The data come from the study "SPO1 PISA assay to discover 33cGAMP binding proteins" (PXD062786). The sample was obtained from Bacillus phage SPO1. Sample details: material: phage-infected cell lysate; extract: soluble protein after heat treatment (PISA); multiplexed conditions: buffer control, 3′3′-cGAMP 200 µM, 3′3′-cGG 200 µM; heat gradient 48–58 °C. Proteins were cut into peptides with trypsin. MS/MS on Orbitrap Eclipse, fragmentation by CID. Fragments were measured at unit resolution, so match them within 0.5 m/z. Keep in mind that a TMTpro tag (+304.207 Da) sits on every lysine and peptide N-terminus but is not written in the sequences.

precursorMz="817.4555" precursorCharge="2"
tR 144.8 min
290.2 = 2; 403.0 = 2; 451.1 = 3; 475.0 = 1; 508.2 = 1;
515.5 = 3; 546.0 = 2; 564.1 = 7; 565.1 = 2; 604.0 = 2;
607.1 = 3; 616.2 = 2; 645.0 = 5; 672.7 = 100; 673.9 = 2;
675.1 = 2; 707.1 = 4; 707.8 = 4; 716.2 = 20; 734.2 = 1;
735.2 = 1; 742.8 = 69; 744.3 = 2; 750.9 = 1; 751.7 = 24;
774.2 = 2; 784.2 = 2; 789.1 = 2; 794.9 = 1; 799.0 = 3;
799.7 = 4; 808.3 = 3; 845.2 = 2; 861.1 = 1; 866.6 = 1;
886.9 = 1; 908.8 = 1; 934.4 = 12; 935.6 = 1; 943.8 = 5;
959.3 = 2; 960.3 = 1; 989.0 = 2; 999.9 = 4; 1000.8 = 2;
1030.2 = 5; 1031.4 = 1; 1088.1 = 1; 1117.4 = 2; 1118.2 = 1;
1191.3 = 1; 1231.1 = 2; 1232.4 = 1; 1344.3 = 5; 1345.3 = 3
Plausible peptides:
- GLAVEANASNISAL - fairly high
Chemical formula: C64[13C]7H121N17[15N]2O24
Precursor error: -2.6 ppm
Explained intensity: 9%
Bonds covered: 7 of 13
Stretches of unproven order: G1-A3, N7-A8, N10-I11, S12-L14
Ion assignments:
mz,ion
645.0,b4
1030.2,b8
1344.3,b11
1345.3,b11+i
808.3,precursor-H2O(2+)
989.0,y10
774.2,b5
845.2,b6
1117.4,b9
546.0,b3
1118.2,b9+i